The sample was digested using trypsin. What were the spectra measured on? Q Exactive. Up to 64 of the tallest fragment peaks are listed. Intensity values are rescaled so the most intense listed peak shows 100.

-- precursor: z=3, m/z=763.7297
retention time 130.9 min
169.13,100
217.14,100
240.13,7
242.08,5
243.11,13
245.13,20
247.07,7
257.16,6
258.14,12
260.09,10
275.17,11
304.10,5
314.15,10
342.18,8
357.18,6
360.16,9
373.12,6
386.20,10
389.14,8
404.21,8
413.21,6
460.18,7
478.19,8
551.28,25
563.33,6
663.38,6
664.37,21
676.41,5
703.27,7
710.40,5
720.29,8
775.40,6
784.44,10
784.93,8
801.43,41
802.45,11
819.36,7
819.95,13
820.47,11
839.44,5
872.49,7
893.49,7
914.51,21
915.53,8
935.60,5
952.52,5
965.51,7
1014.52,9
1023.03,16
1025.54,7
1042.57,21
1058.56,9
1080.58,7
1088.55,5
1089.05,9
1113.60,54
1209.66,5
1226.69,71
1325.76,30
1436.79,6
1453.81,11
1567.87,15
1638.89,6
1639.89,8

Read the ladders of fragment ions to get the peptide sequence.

A precursor at m/z 763.7297 with charge 3+ means a neutral mass of 2288.167 Da.

y series read C-terminus first; origin at water plus a proton (19.018):
y2 275.17: +256.15 = possibly K + Q
y3 404.21: +129.04 = E
y4 551.28: +147.07 = F
y5 664.37: +113.09 = L/I
y6 801.43: +137.06 = H
y7 914.51: +113.08 = L/I
y8 1042.57: +128.06 = Q
y9 1113.60: +71.03 = A
y10 1226.69: +113.09 = L/I
y11 1325.76: +99.07 = V
y12 1453.81: +128.05 = Q
y13 1567.87: +114.06 = N
y14 1638.89: +71.02 = A
MH+ minus the last y ion: 650.28 = a stretch that the mass alone does not identify

b-ion series, N-terminus onward, starting at 1.007 (a proton):
b2 245.13: +244.12 = possibly F + P, or L/I + M
b3 360.16: +115.03 = D

b 360.16 plus y 1638.89 differs from the neutral mass plus two protons by 291.13 = possibly Q + Y

Reading, N- to C-terminus: [244.12 Da]D[291.13 Da]ANQVLAQLHLFE[256.15 Da] (unresolved stretches are given as masses). Each L may be isoleucine.

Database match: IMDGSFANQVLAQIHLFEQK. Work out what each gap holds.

The gap of 244.12 is IM, calculated 244.125.
The gap of 291.13 is GSF, calculated 291.122.
The gap of 256.15 is QK, calculated 256.154.
Whole peptide: calculated 2288.162 Da, measured 2288.167.

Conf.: very strong, 99%
Ion assignments: 217.14 (a2+), 1226.69 (y10+), 1113.60 (y9+), 801.43 (y6+), 1325.76 (y11+), 551.28 (y4+), 664.37 (y5+), 1042.57 (y8+), 914.51 (y7+), 245.13 (b2+), 1023.03 (y18++), 1567.87 (y13+), 819.95 (y14++), 243.11 (int. NQ), 258.14 (y2-NH3+), 275.17 (y2+), 1453.81 (y12+), 784.44 (y13++), 314.15 (int. ANQ), 386.20 (y3-H2O+), 260.09 (int. DGS), 360.16 (b3+), 1014.52 (y18-NH3++), 404.21 (y3+), 342.18 (int. NQV), 1639.89 (y14+ M+1), 247.07 (int. MD), 965.51 (y17++), 893.49 (y15++), 1025.54 (y8-NH3+), 1638.89 (y14+), 257.16 (y2-H2O+), 1436.79 (y12-NH3+), 663.38 (y11++), 304.10 (int. MDG), 1088.55 (y19++), 242.08 (int. DGS-H2O), 1209.66 (y10-NH3+)